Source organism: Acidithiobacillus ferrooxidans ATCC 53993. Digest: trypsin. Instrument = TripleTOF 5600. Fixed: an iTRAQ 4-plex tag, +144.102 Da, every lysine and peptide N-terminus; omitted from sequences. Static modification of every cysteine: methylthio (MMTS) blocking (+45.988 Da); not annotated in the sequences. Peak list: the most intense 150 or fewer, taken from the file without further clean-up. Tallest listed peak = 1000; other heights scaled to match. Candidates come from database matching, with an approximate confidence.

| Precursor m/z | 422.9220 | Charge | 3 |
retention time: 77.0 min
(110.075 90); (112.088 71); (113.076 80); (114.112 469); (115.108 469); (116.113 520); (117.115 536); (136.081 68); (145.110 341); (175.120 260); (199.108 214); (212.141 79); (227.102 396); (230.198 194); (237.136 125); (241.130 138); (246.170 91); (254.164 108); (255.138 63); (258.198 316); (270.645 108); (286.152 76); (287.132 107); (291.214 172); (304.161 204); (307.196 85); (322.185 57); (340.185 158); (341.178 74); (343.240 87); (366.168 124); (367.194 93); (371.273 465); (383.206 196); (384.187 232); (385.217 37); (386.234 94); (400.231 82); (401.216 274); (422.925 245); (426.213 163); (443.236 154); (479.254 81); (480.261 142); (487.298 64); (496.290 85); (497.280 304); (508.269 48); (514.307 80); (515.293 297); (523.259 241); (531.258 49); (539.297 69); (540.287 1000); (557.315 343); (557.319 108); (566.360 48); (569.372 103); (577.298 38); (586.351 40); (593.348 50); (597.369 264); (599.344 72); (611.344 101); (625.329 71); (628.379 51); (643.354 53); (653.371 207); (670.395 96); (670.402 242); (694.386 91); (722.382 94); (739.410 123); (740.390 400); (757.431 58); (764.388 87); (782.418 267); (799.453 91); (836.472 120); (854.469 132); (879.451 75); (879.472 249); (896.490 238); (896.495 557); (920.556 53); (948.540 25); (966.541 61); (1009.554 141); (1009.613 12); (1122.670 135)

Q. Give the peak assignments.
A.
mz,ion
112.088,R-NH3 immonium
114.112,reporter ion
115.108,reporter ion
116.113,reporter ion
117.115,reporter ion
145.110,cleaved tag
175.120,y1
199.108,int PE-CO
227.102,int PE
230.198,a1
258.198,b1
270.645,y4-NH3 2+
286.152,y2-H2O
287.132,y2-NH3
304.161,y2
340.185,int LPE
371.273,b2
383.206,int PRE
400.231,y6 2+
422.925,parent 3+
443.236,y3-NH3
496.290,y8-H2O 2+
539.297,y4-H2O
540.287,y4-NH3
557.315,y4
597.369,b4
653.371,y5-NH3
670.402,y5
722.382,int PEIPRE
782.418,y6-NH3
799.453,y6
879.472,y7-NH3
896.495,y7

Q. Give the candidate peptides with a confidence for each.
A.
1. LLPEIPRER (0.99)

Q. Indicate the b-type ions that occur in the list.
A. b1, b2 and b4.